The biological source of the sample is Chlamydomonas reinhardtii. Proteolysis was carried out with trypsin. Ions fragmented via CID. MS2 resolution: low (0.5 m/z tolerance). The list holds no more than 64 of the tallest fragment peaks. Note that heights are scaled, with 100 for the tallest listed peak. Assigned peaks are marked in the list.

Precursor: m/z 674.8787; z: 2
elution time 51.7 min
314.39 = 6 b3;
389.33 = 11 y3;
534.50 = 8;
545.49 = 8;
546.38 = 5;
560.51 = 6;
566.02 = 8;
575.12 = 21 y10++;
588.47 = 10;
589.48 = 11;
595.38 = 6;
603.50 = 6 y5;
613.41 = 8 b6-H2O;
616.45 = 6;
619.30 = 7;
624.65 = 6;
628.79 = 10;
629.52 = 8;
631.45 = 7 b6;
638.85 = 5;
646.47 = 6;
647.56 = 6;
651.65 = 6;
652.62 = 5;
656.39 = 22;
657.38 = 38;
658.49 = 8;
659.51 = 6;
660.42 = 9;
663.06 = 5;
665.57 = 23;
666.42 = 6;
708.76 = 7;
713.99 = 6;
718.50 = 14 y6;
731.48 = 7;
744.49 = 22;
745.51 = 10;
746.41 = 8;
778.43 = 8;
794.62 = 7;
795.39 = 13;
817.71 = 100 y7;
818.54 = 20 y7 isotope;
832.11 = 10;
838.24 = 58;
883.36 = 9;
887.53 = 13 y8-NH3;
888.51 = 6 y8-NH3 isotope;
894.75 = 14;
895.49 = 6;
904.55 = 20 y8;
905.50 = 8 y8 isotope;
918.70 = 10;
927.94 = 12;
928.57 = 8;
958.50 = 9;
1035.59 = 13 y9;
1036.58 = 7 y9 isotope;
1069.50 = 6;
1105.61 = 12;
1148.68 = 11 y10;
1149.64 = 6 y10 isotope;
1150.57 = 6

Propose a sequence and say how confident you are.
  TVIMSVDTILTR, probability 99%